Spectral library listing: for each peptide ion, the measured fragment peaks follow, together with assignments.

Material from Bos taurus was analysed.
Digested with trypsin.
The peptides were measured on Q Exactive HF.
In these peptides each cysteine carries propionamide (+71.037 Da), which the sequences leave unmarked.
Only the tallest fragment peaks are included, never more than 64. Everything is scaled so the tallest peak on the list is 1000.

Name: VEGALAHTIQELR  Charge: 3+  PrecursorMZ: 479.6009
102.055 : 78 "E immonium"
110.071 : 90 "H immonium"
115.087 : 196
116.071 : 123
120.081 : 109
129.102 : 121
130.086 : 70
143.082 : 150
147.113 : 185
175.119 : 224 "y1+"
183.076 : 67
185.129 : 59
185.165 : 105
197.128 : 160
199.181 : 81
200.103 : 120
201.123 : 294 "a2+"
212.977 : 131
216.100 : 99
229.119 : 139 "b2+"
229.154 : 851
242.149 : 75 "internal GAL"
257.149 : 593
260.198 : 58
267.134 : 255
288.203 : 170 "y2+"
329.183 : 70
329.224 : 48
361.184 : 63
430.273 : 117
435.596 : 52
440.247 : 58
486.363 : 92
531.288 : 73
540.812 : 65 "y9++"
543.358 : 86
545.300 : 51 "y4+"
588.307 : 481
599.444 : 104
604.840 : 160 "y11++"
658.381 : 62 "y5+"
660.350 : 88 "b7-H2O+"
701.393 : 1000
757.490 : 148
758.495 : 148
759.437 : 145 "y6+"
814.530 : 96
844.454 : 87
896.489 : 127 "y7+"
967.537 : 84 "y8+"
1264.095 : 54
ID confidence: confident

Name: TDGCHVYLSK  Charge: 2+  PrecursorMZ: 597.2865
84.081 : 151 "K-NH3 immonium"
86.097 : 200 "L/I immonium"
110.071 : 134 "H immonium"
112.087 : 61
129.102 : 201 "y1-H2O+"
130.086 : 159 "y1-NH3+"
136.076 : 93 "Y immonium"
147.113 : 252 "y1+"
171.077 : 95
175.119 : 282
189.087 : 96 "a2+"
212.964 : 191
216.135 : 91 "y2-H2O+"
217.081 : 236 "b2+"
234.145 : 280 "y2+"
303.560 : 74
347.229 : 117 "y3+"
424.733 : 167
468.203 : 97 "internal GCHV"
489.253 : 1000 "y8++"
510.294 : 98 "y4+"
546.766 : 91 "y9++"
575.275 : 168
588.283 : 192 "p-H2O++"
588.777 : 88 "p-NH3++"
631.317 : 82
657.274 : 61
746.413 : 73 "y6+"
847.330 : 98 "b7+"
977.496 : 71 "y8+"
ID confidence: confident

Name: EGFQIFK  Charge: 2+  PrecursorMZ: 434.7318
70.066 : 25
72.081 : 83
84.045 : 139 "E-H2O immonium"
84.081 : 100 "K-NH3 immonium"
86.097 : 120 "L/I immonium"
98.984 : 19
101.071 : 133 "Q immonium"
101.108 : 15 "K immonium"
102.055 : 98 "a1+"
110.071 : 17
113.071 : 12
120.081 : 1000 "F immonium"
129.102 : 234 "y1-H2O+"
129.112 : 20
130.086 : 193 "y1-NH3+"
136.076 : 13
141.066 : 43
147.099 : 22
147.113 : 548 "y1+"
154.803 : 11
159.076 : 18 "a2+"
165.102 : 97
167.878 : 11
169.061 : 143 "b2-H2O+"
173.359 : 11
177.102 : 91 "internal GF-CO"
187.072 : 32 "b2+"
197.129 : 12
197.530 : 10
205.097 : 23 "internal GF"
212.953 : 21
212.978 : 34
214.157 : 25 "internal QI-CO"
224.138 : 14
231.149 : 11
233.165 : 51 "internal IF-CO"
242.149 : 17 "internal QI"
259.162 : 26
261.161 : 32 "internal IF"
271.822 : 11
276.134 : 174 "internal FQ"
276.170 : 75 "y2-H2O+"
288.134 : 155
294.143 : 16
294.181 : 522 "y2+"
316.129 : 124 "b3-H2O+"
333.151 : 194
333.189 : 44 "y5-NH3++"
334.159 : 15
341.698 : 34 "y5++"
344.197 : 27
389.218 : 27 "internal FQI"
407.264 : 239 "y3+"
416.189 : 21
444.187 : 188 "b4-H2O+"
512.252 : 39
517.314 : 33 "y4-H2O+"
518.296 : 254 "y4-NH3+"
529.278 : 19
535.321 : 87 "y4+"
557.269 : 17 "b5-H2O+"
682.390 : 36 "y5+"
707.351 : 11
739.416 : 12 "y6+"
ID confidence: confident